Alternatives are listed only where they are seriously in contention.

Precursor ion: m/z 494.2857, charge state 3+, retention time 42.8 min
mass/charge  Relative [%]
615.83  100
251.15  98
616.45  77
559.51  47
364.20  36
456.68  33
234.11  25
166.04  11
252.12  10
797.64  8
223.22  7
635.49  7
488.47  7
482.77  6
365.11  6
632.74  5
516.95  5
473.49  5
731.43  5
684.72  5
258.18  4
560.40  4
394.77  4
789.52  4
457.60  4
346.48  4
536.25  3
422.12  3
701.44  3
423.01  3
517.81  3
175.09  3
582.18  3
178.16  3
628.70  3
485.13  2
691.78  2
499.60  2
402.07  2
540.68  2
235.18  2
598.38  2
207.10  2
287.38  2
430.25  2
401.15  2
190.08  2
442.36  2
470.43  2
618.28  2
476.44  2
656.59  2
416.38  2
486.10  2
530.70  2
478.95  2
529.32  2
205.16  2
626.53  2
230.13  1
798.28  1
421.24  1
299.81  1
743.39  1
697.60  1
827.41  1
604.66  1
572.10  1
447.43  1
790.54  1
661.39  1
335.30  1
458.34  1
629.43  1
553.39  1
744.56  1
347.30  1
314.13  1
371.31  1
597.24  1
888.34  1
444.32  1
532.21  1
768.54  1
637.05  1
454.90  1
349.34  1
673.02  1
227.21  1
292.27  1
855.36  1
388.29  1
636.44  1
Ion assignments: y1 (175.09) | a2 (223.22) | b2-NH3 (234.11) | b2 (251.15) | b3 (364.20) | b3 13C (365.11) | y11³⁺ (456.68) | y7²⁺ (473.49) | b5 (536.25) | y9²⁺ (559.51) | y10²⁺ (615.83)
Plausible peptides:
1. IHLGDRPYQLLR | 99%
PTMs: none
Chemical formula: C67H109N21O17
Error: +2.9 ppm
Precursor neutral mass: 1479.835 Da
Stretches of unproven order: G4-D5, R6-L11

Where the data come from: The origin of the sample is Cutibacterium granulosum DSM 20700. The digest was prepared with trypsin. Instrument = Orbitrap Fusion Lumos; fragmentation = CID. Fragment masses are of low resolution, good to about 0.5 m/z.